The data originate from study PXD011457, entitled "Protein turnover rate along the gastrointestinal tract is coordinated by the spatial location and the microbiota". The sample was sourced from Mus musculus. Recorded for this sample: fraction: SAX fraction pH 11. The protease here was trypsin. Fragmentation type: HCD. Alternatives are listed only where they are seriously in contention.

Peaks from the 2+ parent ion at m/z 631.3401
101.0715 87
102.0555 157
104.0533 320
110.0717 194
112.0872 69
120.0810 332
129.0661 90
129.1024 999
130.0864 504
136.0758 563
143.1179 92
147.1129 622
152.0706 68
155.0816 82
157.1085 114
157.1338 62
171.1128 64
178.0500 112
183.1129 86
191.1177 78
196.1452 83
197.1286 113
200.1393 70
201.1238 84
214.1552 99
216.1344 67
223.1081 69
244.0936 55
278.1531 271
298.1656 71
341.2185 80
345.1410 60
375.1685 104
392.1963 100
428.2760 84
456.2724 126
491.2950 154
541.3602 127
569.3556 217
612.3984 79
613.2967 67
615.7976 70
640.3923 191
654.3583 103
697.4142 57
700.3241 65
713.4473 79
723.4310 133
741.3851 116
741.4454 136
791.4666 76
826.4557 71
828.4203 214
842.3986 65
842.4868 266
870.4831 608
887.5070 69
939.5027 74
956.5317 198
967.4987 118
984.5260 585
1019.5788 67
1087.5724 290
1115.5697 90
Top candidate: RWIIATENMK (prob. 0.99)
Matched intensity: 62%
Protein's organism: Mus musculus
Measured neutral mass: 1260.666 Da
Order not shown by the fragments: R1-I3
Explained peaks:
101.0715 87 n/a
102.0555 157 E immonium
104.0533 320 M immonium
110.0717 194 n/a
112.0872 69 R-NH3 immonium
120.0810 332 n/a
129.0661 90 n/a
129.1024 999 y1-H2O
130.0864 504 y1-NH3
136.0758 563 n/a
143.1179 92 n/a
147.1129 622 y1
152.0706 68 n/a
155.0816 82 n/a
157.1085 114 n/a
157.1338 62 n/a
171.1128 64 n/a
178.0500 112 n/a
183.1129 86 n/a
191.1177 78 n/a
196.1452 83 n/a
197.1286 113 n/a
200.1393 70 n/a
201.1238 84 n/a
214.1552 99 n/a
216.1344 67 n/a
223.1081 69 n/a
244.0936 55 internal EN
278.1531 271 y2
298.1656 71 n/a
341.2185 80 n/a
345.1410 60 internal TEN
375.1685 104 y3-NH3
392.1963 100 y3
428.2760 84 a3
456.2724 126 b3
491.2950 154 n/a
541.3602 127 a4
569.3556 217 b4
612.3984 79 a5
613.2967 67 n/a
615.7976 70 n/a
640.3923 191 b5
654.3583 103 n/a
697.4142 57 n/a
700.3241 65 n/a
713.4473 79 a6
723.4310 133 b6-H2O
741.3851 116 n/a
741.4454 136 b6
791.4666 76 n/a
826.4557 71 n/a
828.4203 214 n/a
842.3986 65 n/a
842.4868 266 a7
870.4831 608 b7
887.5070 69 n/a
939.5027 74 n/a
956.5317 198 a8
967.4987 118 b8-NH3
984.5260 585 b8
1019.5788 67 n/a
1087.5724 290 a9
1115.5697 90 b9